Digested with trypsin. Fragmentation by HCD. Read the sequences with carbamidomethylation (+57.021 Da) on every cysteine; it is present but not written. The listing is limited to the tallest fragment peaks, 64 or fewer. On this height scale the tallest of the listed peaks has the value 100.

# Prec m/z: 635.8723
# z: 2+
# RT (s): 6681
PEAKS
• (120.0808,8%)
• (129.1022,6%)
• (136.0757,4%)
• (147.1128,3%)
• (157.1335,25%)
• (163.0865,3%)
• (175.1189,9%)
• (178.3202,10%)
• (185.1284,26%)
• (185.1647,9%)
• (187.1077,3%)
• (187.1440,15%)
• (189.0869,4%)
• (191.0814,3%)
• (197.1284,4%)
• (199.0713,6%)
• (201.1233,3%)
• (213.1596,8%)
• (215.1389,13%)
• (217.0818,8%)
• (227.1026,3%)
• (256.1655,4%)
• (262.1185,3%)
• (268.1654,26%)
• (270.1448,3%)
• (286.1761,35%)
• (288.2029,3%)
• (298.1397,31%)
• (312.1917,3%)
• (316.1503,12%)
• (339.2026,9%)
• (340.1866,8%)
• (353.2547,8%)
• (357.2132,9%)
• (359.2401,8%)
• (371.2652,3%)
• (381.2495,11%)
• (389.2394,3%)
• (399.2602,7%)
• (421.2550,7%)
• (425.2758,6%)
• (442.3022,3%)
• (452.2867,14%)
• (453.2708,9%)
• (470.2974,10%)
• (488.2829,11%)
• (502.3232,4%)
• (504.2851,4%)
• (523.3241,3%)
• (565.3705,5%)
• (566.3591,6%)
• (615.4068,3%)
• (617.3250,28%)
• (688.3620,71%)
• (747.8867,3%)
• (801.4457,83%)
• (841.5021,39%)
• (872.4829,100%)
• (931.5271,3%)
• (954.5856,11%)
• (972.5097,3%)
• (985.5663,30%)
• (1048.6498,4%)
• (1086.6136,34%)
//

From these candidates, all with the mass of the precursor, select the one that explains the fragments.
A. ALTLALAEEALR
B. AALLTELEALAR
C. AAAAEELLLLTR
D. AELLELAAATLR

Option A. The b and y ion matches total 14 for A, 5 for B, 2 for C and 2 for D.

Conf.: very high
Peak assignments: 175.1189 y1 | 288.2029 y2 | 359.2401 y3 | 488.2829 y4 | 617.3250 y5 | 688.3620 y6 | 801.4457 y7 | 872.4829 y8 | 985.5663 y9 | 1086.6136 y10 | 185.1284 b2 | 286.1761 b3 | 399.2602 b4 | 470.2974 b5 | 268.1654 b3-H2O | 381.2495 b4-H2O | 452.2867 b5-H2O | 565.3705 b6-H2O | 157.1335 a2 | 371.2652 a4 | 442.3022 a5 | 187.1440 int. LT-CO | 197.1284 int. LT-H2O | 215.1389 int. LT | 256.1655 int. ALA